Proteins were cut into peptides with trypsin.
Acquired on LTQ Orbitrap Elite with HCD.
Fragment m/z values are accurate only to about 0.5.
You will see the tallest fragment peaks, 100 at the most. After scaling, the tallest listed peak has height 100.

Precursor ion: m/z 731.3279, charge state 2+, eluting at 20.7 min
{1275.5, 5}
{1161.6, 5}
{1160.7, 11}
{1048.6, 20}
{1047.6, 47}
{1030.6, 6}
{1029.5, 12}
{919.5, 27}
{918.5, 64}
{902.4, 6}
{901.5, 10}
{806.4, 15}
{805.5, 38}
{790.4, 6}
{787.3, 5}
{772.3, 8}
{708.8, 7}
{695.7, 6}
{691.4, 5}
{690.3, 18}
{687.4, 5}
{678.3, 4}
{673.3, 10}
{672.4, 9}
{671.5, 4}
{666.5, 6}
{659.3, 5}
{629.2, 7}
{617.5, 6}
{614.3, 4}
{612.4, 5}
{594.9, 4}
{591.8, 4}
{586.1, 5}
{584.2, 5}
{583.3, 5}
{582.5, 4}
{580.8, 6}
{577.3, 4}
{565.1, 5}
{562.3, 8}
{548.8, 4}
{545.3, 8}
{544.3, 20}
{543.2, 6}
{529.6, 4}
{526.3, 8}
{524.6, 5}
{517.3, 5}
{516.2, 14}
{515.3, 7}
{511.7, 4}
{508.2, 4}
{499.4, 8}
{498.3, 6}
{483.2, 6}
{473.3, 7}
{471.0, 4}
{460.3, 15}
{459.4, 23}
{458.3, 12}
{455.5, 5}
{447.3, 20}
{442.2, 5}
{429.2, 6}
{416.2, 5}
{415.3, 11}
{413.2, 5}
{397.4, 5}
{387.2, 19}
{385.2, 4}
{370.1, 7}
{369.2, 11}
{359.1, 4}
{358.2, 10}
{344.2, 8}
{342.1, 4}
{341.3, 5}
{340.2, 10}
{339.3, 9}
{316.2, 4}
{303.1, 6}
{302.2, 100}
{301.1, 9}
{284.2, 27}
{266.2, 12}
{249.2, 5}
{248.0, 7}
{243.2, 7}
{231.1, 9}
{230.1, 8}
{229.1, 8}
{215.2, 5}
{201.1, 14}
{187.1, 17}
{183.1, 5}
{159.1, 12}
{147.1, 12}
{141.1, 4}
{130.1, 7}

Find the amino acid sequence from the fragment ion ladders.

The precursor m/z of 731.3279 at charge 2+ translates to a neutral mass of 1460.641 Da.

Here is the y series, read from the C-terminus and starting from water plus a proton (19.018):
y1 147.1: +128.1 = K/Q
y2 284.2: +137.1 = H
y3 447.3: +163.1 = Y
y4 562.3: +115.0 = D
y5 690.3: +128.0 = K/Q
y6 805.5: +115.2 = D
y7 918.5: +113.0 = L/I
y8 1047.6: +129.1 = E
y9 1160.7: +113.1 = L/I
Subtract the last y ion from the whole peptide (MH+): 300.9 = perhaps D + W (order unknown)

b ladder from the N-terminus, baseline proton = 1.007:
b? 187.1: +186.1 = perhaps W, or A + D, or E + G, or S + V (order unknown)
b? 302.2: +115.1 = D
b? 415.3: +113.1 = L/I
b? 544.3: +129.0 = E

Putting the steps together: [gap 186.1]DLELD(K/Q)DYH(K/Q). This is not a full sequence. Read L as L or I.

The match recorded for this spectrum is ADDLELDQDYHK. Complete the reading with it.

AD accounts for the 186.1 gap (calc. 186.064).
Total: 1460.642 Da calculated, 1460.641 Da from the precursor.

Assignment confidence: 99%
Labelled peaks:
mz,ion
130.1,y1-NH3
147.1,y1
159.1,a2
187.1,b2
266.2,y2-H2O
284.2,y2
302.2,b3
387.2,a4
397.4,b4-H2O
415.3,b4
447.3,y3
516.2,a5
526.3,b5-H2O
544.3,b5
562.3,y4
672.4,y5-H2O
673.3,y5-NH3
690.3,y5
691.4,y5 13C
787.3,y6-H2O
805.5,y6
806.4,y6 13C
901.5,y7-NH3
902.4,y7-NH3 13C
918.5,y7
919.5,y7 13C
1029.5,y8-H2O
1047.6,y8
1048.6,y8 13C
1160.7,y9